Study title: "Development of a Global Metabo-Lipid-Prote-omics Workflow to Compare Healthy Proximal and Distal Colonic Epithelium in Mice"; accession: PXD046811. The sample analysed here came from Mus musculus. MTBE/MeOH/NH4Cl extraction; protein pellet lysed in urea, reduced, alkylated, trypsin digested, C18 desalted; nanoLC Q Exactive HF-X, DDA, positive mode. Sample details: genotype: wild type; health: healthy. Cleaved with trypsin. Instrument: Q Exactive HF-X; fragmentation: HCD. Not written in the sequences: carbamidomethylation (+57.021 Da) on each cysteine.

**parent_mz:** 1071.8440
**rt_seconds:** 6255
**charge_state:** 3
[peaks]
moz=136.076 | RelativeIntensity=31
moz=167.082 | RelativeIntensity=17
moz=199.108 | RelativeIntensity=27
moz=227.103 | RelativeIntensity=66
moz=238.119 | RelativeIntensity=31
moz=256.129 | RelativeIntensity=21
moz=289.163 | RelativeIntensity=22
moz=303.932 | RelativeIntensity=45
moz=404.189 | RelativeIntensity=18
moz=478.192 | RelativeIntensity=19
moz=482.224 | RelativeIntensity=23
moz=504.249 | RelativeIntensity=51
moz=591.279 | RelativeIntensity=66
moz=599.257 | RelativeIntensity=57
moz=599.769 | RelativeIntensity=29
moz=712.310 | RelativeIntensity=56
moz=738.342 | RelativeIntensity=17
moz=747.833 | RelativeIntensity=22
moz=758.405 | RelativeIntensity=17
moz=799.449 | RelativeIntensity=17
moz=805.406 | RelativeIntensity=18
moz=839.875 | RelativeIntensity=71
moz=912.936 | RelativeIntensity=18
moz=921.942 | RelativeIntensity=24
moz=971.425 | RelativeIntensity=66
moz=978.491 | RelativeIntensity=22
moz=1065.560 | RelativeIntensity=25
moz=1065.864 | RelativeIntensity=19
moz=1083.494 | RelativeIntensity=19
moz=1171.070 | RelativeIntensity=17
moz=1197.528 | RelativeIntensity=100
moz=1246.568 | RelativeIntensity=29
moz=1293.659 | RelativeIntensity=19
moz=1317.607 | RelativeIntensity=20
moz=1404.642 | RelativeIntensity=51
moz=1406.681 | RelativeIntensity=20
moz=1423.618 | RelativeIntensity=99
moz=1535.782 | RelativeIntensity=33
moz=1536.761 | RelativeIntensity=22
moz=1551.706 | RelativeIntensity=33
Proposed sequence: YSCVNLSIKDILEPSAPEPEPECFGSFK
Posterior probability: 0.90
PTMs: only the fixed ones; Formula: C143H217N33O47S2; Monoisotopic mass: 3212.5046 Da; Backbone bonds with an ion: 7 of 27
Marked peaks: Imm-Y (136.076), internal EP-CO (199.108), internal EP (227.103), internal PSA-H2O (238.119), internal PSA (256.129), internal PSAPE (482.224), y10++ (599.257), y12++ (712.310), y13++ (747.833), y15++ (839.875), y8 (971.425), b9 (1065.560), y10 (1197.528), b11 (1293.659), y12 (1423.618), b13 (1535.782)
Probable second peptide in the scan: AAGYDLFSAYDYTISPMEK/2 at m/z 1071.49, with b5 (478.192), y4 (504.249), b6 (591.279), b7 (738.342), y10 (1246.568), y11 (1317.607), y12 (1404.642), b14 (1551.706)